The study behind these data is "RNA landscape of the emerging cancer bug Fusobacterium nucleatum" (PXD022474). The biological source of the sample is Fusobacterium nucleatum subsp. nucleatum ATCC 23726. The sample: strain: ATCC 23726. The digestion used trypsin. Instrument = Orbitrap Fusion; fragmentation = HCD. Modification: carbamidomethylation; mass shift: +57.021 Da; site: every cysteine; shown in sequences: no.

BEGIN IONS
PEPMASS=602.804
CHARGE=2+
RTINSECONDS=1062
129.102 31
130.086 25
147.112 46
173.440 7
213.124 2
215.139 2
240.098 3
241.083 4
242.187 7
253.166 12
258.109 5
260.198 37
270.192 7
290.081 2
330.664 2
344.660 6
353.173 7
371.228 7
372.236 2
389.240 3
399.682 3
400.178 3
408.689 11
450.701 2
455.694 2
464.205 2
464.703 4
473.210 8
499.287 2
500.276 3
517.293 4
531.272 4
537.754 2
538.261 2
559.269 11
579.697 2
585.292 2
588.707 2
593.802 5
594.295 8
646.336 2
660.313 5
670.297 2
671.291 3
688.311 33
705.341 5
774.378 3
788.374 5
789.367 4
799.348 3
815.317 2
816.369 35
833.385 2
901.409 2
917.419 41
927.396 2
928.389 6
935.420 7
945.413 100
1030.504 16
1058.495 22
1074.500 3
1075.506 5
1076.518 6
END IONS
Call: LRCEEQELK
Confidence: 99%
Intensity explained: 88%
Bond coverage: 6 of 8
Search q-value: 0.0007
From protein: Fructose-1,6-bisphosphatase (glpX, D5RCD7)
Species: Fusobacterium nucleatum
Measured neutral mass: 1203.593 Da
Order taken from the database: L1-R2, C3-E4
Assignments: 147.11 y1 +K, 260.20 y2 +L, 389.24 y3 +E, 646.34 y5 +EQ, 935.42 y7 +CE, 270.19 b2 +LR, 559.27 b4 +CE, 688.31 b5 +E, 344.66 b5^2+, 816.37 b6 +Q, 408.69 b6^2+, 945.41 b7 +E, 473.21 b7^2+, 1058.50 b8 +L, 129.10 y1-H2O, 130.09 y1-NH3, 242.19 y2-H2O, 371.23 y3-H2O, 499.29 y4-H2O, 500.28 y4-NH3, 1074.50 y8-NH3, 537.75 y8-NH3^2+, 253.17 b2-NH3, 670.30 b5-H2O, 799.35 b6-NH3, 399.68 b6-H2O^2+, 400.18 b6-NH3^2+, 927.40 b7-H2O, 928.39 b7-NH3, 464.21 b7-H2O^2+, 531.27 a4, 660.31 a5, 788.37 a6, 917.42 a7, 1030.50 a8, 593.80 precursor-H2O^2+, 594.30 precursor-NH3^2+, 240.10 int EQ-H2O, 258.11 int EQ, 290.08 int CE, 538.26 y8-NH3^2+ iso1